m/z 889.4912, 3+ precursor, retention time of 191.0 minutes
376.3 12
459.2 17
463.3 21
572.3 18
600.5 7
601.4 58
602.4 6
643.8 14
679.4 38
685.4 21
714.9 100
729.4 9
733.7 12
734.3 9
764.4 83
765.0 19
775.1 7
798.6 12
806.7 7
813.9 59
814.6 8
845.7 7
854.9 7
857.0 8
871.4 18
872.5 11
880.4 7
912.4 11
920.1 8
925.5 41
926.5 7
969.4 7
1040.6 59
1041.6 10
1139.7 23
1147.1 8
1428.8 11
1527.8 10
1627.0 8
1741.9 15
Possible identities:
- (+229.16)-LIIDEDTQEAAVVDPVQPQK(+229.16), probable, 90%
PTMs: a TMT 6/10/11-plex tag on the N-terminus and a TMT 6/10/11-plex tag on K20 | Theoretical neutral mass: 2665.4580 Da | Precursor error: -2.3 ppm | Share of listed intensity explained: 76% | Bonds covered: 10 of 19 | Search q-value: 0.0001 | Source protein: Hydroxyacylglutathione hydrolase, mitochondrial (Hagh, O35952) | Residues: 65-84 | Observed mass: 2665.452 Da | Cleavage: one end was not made by the enzyme
Marked peaks: y1 (376.3) | y3 (601.4) | y4 (729.4) | y6 (925.5) | y6²⁺ (463.3) | y7 (1040.6) | y8 (1139.7) | b9²⁺ (643.8) | b10²⁺ (679.4) | b11 (1428.8) | b11²⁺ (714.9) | b12 (1527.8) | b12²⁺ (764.4) | b13 (1627.0) | b13²⁺ (813.9) | b14 (1741.9) | b14²⁺ (871.4) | b15²⁺ (920.1) | b16²⁺ (969.4) | y3 M+1 (602.4) | y6 M+1 (926.5) | y7 M+1 (1041.6)

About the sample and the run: The sample is from Rattus norvegicus. Experimental condition: strain: Han Wistar (RjHan:WI); time: 12 weeks on diet; diet: CDAA and CSAA animals mixed in one TMT plex. Protease used: trypsin. Fragment spectra were generated by CID and measured on Orbitrap Fusion Lumos. Fragment masses are of low resolution, good to about 0.5 m/z.